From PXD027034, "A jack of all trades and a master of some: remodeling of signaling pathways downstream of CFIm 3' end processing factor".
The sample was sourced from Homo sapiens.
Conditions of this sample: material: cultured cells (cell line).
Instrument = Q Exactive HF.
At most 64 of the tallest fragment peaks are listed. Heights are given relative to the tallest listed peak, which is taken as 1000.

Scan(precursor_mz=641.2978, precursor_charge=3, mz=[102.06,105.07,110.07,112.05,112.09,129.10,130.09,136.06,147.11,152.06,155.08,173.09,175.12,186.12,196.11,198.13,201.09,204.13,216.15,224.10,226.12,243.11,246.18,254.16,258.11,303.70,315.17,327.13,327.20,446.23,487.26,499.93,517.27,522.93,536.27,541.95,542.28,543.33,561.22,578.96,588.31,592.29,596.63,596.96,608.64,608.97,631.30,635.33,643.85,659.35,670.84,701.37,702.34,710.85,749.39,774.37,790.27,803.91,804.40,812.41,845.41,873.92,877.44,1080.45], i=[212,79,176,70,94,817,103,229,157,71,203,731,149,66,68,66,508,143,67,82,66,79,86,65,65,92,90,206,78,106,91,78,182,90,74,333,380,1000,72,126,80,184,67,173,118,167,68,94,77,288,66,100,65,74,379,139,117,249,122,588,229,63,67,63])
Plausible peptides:
1) AEGS(+79.97)PNQGKKADAAANQGK, probability 0.99
Mods: phosphorylation on S4
Theoretical neutral mass: 1920.8691 Da
Mass error: +1.3 ppm
Matched intensity: 52%
Protein's organism: Homo sapiens
Measured neutral mass: 1920.872 Da
Explained peaks: y1 147.11, y2 204.13, y4 446.23, y5 517.27, y6 588.31, y7 659.35, y8 774.37, y9 845.41, y10^2 487.26, y13^2 643.85, y15^2 749.39, b2 201.09, b3 258.11, y1-H2O 129.10, y1-NH3 130.09, y2-H2O 186.12, y3-NH3 315.17, y13-NH3^2 635.33, y17-H3PO4^2 812.41, b4-H3PO4 327.13, a2 173.09, p-H3PO4^3 608.64, internal NQ 243.11, imm(E) 102.06, p-H3PO4^3 isotope 608.97